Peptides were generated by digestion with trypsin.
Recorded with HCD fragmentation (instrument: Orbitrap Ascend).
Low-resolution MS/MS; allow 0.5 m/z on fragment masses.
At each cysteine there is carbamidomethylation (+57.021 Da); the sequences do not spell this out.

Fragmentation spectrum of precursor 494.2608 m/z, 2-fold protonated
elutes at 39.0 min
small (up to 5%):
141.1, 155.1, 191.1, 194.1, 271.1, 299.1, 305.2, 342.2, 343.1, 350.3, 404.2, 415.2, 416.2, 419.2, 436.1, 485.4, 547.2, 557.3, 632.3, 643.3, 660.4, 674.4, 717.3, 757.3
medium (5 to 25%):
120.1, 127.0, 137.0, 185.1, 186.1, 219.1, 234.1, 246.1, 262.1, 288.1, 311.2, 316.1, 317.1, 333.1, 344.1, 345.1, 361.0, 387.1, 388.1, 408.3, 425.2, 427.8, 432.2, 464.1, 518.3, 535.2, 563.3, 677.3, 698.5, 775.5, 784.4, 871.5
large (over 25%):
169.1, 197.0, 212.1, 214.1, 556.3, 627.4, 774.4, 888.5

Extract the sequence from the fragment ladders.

A neutral mass of 986.507 Da follows from the precursor at m/z 494.2608 with charge 2+.

y series read C-terminus first; origin at water plus a proton (19.018):
y(n) 155.1: +136.1 = residues not identified by this step
y(n) 212.1: +57.0 = G
y(n) 311.2: +99.1 = V
y(n) 425.2: +114.0 = N
y(n) 556.3: +131.1 = M
y(n) 627.4: +71.1 = A
y(n) 774.4: +147.0 = F
y(n) 888.5: +114.1 = N
From the last y ion up to MH+: 99.0 = V

The b ions, taken from the N-terminus, build up from a proton (1.007):
b2 214.1: +213.1 = a gap that could be G + R, or N + V
b4 432.2: +218.1 = a gap that could be A + F, or A + M(+15.99), or M + S
b5 563.3: +131.1 = M
b6 677.3: +114.0 = N
Delta (MH+ - H2O - last b): 292.2 = a gap that could be E + Y

Putting the steps together: VNFAMNVG<gap 136.1>. This is not a full sequence.

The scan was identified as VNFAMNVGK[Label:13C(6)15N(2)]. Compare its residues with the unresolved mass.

K[Label:13C(6)15N(2)] weighs 136.109, for the gap of 136.1.
Its calculated mass is 986.510 Da, and the precursor gives 986.507.

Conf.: 99%
Ion assignments:
* 120.1 = imm F
* 137.0 = y1-H2O
* 155.1 = y1
* 186.1 = a2
* 194.1 = y2-H2O
* 197.0 = b2-NH3
* 212.1 = y2
* 214.1 = b2
* 311.2 = y3
* 333.1 = a3
* 344.1 = b3-NH3
* 404.2 = a4
* 415.2 = b4-NH3
* 425.2 = y4
* 432.2 = b4
* 485.4 = parent-H2O 2+
* 535.2 = a5
* 556.3 = y5
* 557.3 = y5 isotope
* 563.3 = b5
* 627.4 = y6
* 660.4 = b6-NH3
* 677.3 = b6
* 757.3 = y7-NH3
* 774.4 = y7
* 775.5 = y7 isotope
* 871.5 = y8-NH3
* 888.5 = y8